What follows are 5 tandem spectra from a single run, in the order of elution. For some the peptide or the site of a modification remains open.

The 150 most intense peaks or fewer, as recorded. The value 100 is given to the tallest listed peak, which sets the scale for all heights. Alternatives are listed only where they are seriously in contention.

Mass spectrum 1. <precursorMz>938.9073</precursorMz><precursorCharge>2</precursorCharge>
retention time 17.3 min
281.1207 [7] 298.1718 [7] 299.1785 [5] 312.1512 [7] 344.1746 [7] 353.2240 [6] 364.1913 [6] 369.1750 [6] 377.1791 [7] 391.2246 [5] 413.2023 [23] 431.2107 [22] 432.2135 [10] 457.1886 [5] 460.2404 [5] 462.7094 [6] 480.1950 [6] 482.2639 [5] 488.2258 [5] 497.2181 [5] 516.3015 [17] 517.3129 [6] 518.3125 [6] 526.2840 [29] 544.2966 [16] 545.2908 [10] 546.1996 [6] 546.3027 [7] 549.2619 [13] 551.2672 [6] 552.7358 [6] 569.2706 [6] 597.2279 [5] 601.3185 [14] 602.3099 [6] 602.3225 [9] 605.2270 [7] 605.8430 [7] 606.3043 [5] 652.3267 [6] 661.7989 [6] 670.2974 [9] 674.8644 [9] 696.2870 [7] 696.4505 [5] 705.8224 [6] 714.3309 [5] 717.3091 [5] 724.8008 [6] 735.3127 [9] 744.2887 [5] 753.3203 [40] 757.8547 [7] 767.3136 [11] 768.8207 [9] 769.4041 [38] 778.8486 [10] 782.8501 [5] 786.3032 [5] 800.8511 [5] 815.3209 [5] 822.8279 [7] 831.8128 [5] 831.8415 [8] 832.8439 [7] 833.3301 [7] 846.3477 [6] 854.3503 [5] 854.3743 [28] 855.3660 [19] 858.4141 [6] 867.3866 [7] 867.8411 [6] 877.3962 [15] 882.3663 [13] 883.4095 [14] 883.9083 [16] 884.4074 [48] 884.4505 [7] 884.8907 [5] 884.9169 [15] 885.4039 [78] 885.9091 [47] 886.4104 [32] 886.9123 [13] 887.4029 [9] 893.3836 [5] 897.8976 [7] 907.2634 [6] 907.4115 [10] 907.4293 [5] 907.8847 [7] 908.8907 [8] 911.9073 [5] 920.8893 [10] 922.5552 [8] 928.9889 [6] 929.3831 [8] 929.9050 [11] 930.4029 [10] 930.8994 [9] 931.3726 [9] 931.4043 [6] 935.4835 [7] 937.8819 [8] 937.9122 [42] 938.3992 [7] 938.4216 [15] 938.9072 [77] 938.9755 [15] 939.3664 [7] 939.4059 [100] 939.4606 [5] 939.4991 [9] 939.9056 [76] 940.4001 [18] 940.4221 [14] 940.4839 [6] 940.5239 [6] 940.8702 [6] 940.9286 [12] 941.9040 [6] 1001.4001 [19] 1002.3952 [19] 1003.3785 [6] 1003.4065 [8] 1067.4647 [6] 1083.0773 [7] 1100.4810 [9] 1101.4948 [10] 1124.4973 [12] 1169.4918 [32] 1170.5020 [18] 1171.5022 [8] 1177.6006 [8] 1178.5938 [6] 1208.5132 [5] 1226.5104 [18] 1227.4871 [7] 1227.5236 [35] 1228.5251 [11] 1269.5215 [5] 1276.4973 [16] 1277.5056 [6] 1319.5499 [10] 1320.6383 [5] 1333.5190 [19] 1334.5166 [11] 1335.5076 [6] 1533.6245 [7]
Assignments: 377.1791 -> y3, 549.2619 -> y5, 753.3203 -> y7, 854.3743 -> y8, 1276.4973 -> y11, 1333.5190 -> y12, 1533.6245 -> y14, 767.3136 -> y14^2, 831.8415 -> y15^2, 882.3663 -> y16^2, 431.2107 -> b4, 544.2966 -> b5, 601.3185 -> b6, 1124.4973 -> b10, 735.3127 -> y7-18, 1269.5215 -> y12-64, 822.8279 -> y15-18^2, 413.2023 -> b4-18, 526.2840 -> b5-18, 516.3015 -> a5, 929.9050 -> parent-18^2, 938.9072 -> parent^2, 432.2135 -> b4+i, 602.3225 -> b6+i, 930.4029 -> parent-18^2+i, 930.8994 -> parent-18^2+2i, 931.4043 -> parent-18^2+3i, 939.4059 -> parent^2+i, 939.9056 -> parent^2+2i, 940.4001 -> parent^2+3i, 1277.5056 -> y11+i, 1334.5166 -> y12+i
Interpretation: ITESIGC[Carbamidomethyl]VM[Dioxidation]TGM[Oxidation]TADSR - 90%
Precursor mass error: -0.6 ppm
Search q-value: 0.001
Organism: Mus musculus
Measured neutral mass: 1875.800 Da

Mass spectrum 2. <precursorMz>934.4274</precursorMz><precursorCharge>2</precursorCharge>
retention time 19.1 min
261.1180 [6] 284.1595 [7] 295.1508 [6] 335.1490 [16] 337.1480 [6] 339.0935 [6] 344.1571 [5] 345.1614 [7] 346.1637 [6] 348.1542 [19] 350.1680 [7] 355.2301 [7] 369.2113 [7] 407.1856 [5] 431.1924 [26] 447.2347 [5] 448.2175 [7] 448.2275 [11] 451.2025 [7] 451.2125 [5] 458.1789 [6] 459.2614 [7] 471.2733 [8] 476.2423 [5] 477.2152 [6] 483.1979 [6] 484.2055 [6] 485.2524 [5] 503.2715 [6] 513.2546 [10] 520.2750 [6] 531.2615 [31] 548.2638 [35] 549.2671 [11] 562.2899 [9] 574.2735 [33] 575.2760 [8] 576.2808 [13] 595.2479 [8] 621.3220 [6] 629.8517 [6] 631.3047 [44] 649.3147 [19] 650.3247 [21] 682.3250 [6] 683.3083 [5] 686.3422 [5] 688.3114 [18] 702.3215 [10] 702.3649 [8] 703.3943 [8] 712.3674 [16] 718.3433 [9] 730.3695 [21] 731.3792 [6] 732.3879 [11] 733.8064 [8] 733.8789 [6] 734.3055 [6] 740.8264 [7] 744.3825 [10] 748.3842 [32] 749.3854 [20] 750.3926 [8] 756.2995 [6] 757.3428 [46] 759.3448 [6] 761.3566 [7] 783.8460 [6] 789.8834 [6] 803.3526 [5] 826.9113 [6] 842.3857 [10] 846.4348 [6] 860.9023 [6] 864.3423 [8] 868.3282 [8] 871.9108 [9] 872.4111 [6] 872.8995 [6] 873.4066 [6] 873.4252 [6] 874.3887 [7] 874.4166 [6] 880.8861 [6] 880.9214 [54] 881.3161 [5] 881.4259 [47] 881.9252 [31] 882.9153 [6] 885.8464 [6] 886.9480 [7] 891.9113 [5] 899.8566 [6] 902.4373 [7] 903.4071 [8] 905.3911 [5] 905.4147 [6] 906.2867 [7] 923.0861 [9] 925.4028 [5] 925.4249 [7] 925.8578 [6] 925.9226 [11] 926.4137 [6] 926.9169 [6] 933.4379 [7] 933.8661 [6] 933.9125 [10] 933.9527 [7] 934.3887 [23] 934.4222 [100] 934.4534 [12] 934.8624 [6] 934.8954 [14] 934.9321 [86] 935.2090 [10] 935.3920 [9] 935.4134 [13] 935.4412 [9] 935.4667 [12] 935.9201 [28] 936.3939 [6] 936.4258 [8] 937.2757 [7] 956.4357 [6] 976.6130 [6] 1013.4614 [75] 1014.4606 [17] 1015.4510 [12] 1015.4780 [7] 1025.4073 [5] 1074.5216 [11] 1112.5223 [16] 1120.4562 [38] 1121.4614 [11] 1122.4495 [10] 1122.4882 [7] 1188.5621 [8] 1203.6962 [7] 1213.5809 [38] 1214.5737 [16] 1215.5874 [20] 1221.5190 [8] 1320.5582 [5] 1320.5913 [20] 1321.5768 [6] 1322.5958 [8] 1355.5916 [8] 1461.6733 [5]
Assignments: none
Interpretation: unassigned
Measured neutral mass: 1866.840 Da

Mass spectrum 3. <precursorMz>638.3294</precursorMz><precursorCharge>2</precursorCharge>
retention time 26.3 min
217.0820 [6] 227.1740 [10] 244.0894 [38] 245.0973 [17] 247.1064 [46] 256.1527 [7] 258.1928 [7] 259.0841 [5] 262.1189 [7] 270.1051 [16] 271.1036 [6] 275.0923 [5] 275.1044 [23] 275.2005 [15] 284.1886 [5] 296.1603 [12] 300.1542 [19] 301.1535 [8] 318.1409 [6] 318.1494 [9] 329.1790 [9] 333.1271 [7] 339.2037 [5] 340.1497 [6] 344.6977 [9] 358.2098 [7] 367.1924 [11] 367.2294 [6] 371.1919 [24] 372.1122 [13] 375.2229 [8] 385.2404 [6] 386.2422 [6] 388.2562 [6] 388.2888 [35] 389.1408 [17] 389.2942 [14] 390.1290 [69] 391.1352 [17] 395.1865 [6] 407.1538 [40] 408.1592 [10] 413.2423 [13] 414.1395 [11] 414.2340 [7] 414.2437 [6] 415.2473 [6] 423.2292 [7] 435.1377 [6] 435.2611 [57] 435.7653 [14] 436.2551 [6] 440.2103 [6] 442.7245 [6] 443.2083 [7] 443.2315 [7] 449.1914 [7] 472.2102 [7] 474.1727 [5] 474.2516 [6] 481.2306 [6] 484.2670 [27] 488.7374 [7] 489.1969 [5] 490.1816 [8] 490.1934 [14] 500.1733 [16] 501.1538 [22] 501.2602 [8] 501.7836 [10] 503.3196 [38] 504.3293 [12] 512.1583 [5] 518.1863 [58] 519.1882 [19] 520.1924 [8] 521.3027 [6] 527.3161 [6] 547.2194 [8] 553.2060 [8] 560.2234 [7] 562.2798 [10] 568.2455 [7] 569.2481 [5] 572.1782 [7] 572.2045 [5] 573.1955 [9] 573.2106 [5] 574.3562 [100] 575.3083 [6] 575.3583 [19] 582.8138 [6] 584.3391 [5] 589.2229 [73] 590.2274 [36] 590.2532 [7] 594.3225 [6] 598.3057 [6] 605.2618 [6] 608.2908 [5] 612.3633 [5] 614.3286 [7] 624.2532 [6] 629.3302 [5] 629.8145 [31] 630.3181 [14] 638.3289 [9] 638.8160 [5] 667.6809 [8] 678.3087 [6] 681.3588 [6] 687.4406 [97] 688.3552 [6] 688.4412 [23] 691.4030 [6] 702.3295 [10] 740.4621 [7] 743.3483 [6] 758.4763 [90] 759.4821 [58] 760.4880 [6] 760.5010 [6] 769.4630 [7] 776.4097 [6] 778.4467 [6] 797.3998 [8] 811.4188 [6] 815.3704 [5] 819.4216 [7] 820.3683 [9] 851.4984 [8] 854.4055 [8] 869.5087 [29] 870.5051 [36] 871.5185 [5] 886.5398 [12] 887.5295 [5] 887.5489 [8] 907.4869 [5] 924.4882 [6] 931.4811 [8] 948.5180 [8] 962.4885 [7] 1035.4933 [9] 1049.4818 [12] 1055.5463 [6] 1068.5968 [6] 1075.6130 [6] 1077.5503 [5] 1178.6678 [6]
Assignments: 388.2888 -> y3, 503.3196 -> y4, 574.3562 -> y5, 687.4406 -> y6, 758.4763 -> y7, 886.5398 -> y8, 582.8138 -> y10^2, 275.1044 -> b2, 390.1290 -> b3, 518.1863 -> b4, 589.2229 -> b5, 740.4621 -> y7-18, 869.5087 -> y8-17, 435.2611 -> y8-17^2, 372.1122 -> b3-18, 500.1733 -> b4-18, 501.1538 -> b4-17, 572.2045 -> b5-17, 247.1064 -> a2, 490.1934 -> a4, 629.3302 -> parent-18^2, 629.8145 -> parent-17^2, 638.3289 -> parent^2, 300.1542 -> int(LAD), 371.1919 -> int(ALAD), 407.1538 -> int(YDQ), 413.2423 -> int(LADL), 389.2942 -> y3+i, 391.1352 -> b3+i, 408.1592 -> int(YDQ)+i, 414.2437 -> int(LADL)+i, 435.7653 -> y8-17^2+i, 519.1882 -> b4+i, 520.1924 -> b4+2i, 575.3583 -> y5+i, 590.2274 -> b5+i, 630.3181 -> parent-17^2+i, 688.4412 -> y6+i, 759.4821 -> y7+i, 760.4880 -> y7+2i, 887.5489 -> y8+i
Interpretation: [Glu->pyro-Glu]-EYDQALADLKK - 75%; else something unlisted - 25%
Measured neutral mass: 1274.644 Da

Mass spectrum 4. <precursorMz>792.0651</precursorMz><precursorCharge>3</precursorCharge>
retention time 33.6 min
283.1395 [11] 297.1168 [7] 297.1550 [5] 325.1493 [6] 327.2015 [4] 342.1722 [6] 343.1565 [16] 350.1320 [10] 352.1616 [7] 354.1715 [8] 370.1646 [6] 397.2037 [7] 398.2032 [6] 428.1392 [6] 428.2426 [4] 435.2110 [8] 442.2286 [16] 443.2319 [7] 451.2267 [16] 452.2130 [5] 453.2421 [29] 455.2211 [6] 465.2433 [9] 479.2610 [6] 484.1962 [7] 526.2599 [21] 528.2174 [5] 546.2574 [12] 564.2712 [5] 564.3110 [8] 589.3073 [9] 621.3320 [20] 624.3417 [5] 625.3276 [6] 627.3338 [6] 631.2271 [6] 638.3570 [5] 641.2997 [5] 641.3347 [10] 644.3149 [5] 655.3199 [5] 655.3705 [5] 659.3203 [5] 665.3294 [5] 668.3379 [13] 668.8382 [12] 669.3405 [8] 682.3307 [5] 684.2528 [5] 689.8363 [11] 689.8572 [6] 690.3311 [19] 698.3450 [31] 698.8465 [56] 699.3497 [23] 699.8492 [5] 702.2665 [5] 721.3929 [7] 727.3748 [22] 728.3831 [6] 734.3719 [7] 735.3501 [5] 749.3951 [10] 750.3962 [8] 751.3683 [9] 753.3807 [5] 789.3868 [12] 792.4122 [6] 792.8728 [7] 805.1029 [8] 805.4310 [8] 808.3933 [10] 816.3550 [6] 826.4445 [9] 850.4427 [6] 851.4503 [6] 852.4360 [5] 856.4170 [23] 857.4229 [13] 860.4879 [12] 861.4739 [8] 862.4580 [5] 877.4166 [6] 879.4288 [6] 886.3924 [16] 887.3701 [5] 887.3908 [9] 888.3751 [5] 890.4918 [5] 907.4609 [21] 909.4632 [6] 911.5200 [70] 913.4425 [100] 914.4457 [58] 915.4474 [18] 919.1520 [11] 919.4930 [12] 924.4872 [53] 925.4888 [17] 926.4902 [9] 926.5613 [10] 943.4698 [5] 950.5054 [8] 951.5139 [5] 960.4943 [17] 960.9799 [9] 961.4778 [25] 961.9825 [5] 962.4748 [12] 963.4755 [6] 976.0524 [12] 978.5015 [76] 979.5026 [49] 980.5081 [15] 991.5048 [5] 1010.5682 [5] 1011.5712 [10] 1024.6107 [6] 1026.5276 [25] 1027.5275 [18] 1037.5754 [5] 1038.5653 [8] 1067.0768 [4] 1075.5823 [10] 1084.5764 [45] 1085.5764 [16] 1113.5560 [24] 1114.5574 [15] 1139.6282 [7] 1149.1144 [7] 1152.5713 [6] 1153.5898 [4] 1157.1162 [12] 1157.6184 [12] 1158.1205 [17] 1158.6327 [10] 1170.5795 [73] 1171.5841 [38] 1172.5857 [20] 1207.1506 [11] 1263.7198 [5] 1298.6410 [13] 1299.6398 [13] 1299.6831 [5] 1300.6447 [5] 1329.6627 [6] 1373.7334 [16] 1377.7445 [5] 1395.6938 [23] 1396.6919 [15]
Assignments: 451.2267 -> y3, 564.3110 -> y4, 727.3748 -> y5, 856.4170 -> y6, 913.4425 -> y7, 1026.5276 -> y8, 1113.5560 -> y9, 1170.5795 -> y10, 1298.6410 -> y11, 1395.6938 -> y12, 698.3450 -> y12^2, 960.9799 -> y18^2, 453.2421 -> b5, 621.3320 -> b7, 749.3951 -> b8, 850.4427 -> b9, 907.4609 -> b10, 978.5015 -> b11, 1152.5713 -> y10-18, 641.2997 -> y11-17^2, 689.8363 -> y12-17^2, 753.3807 -> y14-18^2, 960.4943 -> b11-18, 961.4778 -> b11-17, 1329.6627 -> b15-18, 950.5054 -> a11, 283.1395 -> int(GPQ), 297.1550 -> int(QPA), 350.1320 -> int(GEY), 398.2032 -> int(PAQT), 455.2211 -> int(PAQTG), 526.2599 -> int(PAQTGA), 698.8465 -> y12^2+i, 699.3497 -> y12^2+2i, 699.8492 -> y12^2+3i, 728.3831 -> y5+i, 750.3962 -> b8+i, 851.4503 -> b9+i, 857.4229 -> y6+i, 914.4457 -> y7+i, 915.4474 -> y7+2i, 951.5139 -> a11+i, 962.4748 -> b11-17+i, 963.4755 -> b11-17+2i, 979.5026 -> b11+i, 980.5081 -> b11+2i, 1027.5275 -> y8+i, 1114.5574 -> y9+i, 1171.5841 -> y10+i, 1172.5857 -> y10+2i, 1299.6398 -> y11+i, 1300.6447 -> y11+2i, 1396.6919 -> y12+i
Interpretation: VAGPQPAQTGAPQGSLGEYLFER picked at isotope +1 - 90%
Measured neutral mass: 2373.173 Da (M+1 peak)

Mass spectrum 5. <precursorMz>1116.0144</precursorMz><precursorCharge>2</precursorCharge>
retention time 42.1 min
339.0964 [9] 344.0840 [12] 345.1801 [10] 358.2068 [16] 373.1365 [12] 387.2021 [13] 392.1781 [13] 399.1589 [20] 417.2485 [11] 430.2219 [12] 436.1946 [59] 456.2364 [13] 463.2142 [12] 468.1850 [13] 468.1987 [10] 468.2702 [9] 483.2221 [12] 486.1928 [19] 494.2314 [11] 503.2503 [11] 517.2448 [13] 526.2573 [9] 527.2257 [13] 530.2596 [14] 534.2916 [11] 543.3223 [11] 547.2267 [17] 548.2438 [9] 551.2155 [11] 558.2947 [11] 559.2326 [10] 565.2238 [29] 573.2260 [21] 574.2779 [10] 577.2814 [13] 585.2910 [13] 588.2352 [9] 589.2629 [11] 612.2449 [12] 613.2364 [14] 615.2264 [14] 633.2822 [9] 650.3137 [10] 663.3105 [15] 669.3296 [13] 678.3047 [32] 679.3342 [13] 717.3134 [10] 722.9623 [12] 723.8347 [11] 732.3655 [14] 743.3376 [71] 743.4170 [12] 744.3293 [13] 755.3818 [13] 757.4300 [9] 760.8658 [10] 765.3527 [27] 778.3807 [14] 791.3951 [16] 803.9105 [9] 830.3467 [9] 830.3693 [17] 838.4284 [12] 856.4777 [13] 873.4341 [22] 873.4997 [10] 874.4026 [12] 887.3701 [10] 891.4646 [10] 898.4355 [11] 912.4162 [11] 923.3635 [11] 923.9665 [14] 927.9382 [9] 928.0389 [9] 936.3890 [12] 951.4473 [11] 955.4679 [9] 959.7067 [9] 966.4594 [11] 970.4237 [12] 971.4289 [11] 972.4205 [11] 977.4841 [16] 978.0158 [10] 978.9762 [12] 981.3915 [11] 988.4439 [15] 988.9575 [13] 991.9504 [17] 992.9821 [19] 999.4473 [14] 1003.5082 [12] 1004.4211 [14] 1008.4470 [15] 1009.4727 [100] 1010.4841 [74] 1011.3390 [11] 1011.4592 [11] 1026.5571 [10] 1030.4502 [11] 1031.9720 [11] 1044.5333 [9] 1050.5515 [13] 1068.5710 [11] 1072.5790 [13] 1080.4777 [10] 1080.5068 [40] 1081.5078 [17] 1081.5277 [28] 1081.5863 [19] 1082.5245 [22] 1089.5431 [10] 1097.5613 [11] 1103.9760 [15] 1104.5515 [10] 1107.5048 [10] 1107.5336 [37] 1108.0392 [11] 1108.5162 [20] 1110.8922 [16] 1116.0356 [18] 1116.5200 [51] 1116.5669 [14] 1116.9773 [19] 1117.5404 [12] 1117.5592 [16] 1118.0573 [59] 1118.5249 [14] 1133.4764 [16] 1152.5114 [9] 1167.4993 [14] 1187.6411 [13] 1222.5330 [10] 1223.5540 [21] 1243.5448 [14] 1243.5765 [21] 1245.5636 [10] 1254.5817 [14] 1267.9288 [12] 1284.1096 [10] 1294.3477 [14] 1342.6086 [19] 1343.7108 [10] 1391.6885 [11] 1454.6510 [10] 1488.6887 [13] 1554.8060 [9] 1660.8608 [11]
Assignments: 436.1946 -> y3, 765.3527 -> y6, 912.4162 -> y7, 1009.4727 -> y8, 1080.5068 -> y9, 1243.5765 -> y10, 1488.6887 -> y13, 486.1928 -> b4, 573.2260 -> b5, 743.3376 -> b7, 830.3693 -> b8, 988.4439 -> b10, 1222.5330 -> b12, 547.2267 -> y4-18, 468.1850 -> b4-18, 612.2449 -> b6-18, 613.2364 -> b6-17, 970.4237 -> b10-18, 1133.4764 -> b11-18, 971.4289 -> b10-18+i, 1010.4841 -> y8+i, 1081.5078 -> y9+i
Interpretation: C[Carbamidomethyl]LTQ[Ammonia-loss]SGISGTYAPFSLETC[Carbamidomethyl]R - 70%; else something unlisted - 30%
Measured neutral mass: 2230.014 Da

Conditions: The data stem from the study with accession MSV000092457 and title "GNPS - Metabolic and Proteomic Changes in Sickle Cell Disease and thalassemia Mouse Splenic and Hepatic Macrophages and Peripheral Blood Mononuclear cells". Sampled organism(s): Mus musculus. The study asks how macrophage metabolism and proteome are reprogrammed in two mouse models of beta-globin disorders: Berkeley sickle cell mice (Berk-ss) and beta-thalassemia mice (Hbbth3/+). Both are compared with background C57BL6/J mice. Spleen macrophages, liver macrophages and peripheral blood mononuclear cells were profiled by metabolomics and proteomics. Recorded for this sample: material: spleen macrophages; health: beta-thalassemia; genotype: Hbbth3/+ (heterozygous beta1/beta2 globin deletion). Proteins were proteolysed with trypsin. Spectra from timsTOF Pro 2.